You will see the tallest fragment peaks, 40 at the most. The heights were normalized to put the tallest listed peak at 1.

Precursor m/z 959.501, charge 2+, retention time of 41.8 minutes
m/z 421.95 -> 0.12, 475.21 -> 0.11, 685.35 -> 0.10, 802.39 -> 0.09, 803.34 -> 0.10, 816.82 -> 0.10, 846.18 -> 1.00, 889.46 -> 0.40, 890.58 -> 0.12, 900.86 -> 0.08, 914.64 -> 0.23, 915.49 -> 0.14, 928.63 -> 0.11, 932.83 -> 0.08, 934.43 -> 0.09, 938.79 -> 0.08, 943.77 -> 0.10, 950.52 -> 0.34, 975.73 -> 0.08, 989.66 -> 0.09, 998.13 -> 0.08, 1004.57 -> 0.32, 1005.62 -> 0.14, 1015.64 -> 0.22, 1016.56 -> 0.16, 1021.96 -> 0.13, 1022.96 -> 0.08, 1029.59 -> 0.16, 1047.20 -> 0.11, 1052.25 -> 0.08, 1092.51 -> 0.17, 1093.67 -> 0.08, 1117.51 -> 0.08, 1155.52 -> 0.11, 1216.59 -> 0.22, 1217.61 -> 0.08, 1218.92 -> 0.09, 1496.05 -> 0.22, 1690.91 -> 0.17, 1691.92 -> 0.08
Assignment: QVPVYDVLDPFLDELR, 90%
Formula: C89H136N20O27
Matched intensity: 57%
Cleavages seen: 5 of 15
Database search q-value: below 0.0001
Ion assignments: 685.35 -> b6-NH3+ | 846.18 -> y14++ | 889.46 -> y7+ | 890.58 -> y7+ iso1 | 914.64 -> b8+ | 915.49 -> b8+ iso1 | 950.52 -> precursor-H2O++ | 1004.57 -> y8+ | 1005.62 -> y8+ iso1 | 1029.59 -> b9+ | 1117.51 -> y9+ | 1216.59 -> y10+ | 1217.61 -> y10+ iso1 | 1690.91 -> y14+ | 1691.92 -> y14+ iso1

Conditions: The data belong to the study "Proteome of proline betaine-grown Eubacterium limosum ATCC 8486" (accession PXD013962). The sample originates from Eubacterium limosum. Sample details: strain: ATCC 8486; material: cells; medium: defined medium with 50 mM proline betaine; treatment: growth substrate proline betaine. For digestion, trypsin was used. MS/MS acquired on Orbitrap Fusion. Fragments were measured at unit resolution, so match them within 0.5 m/z.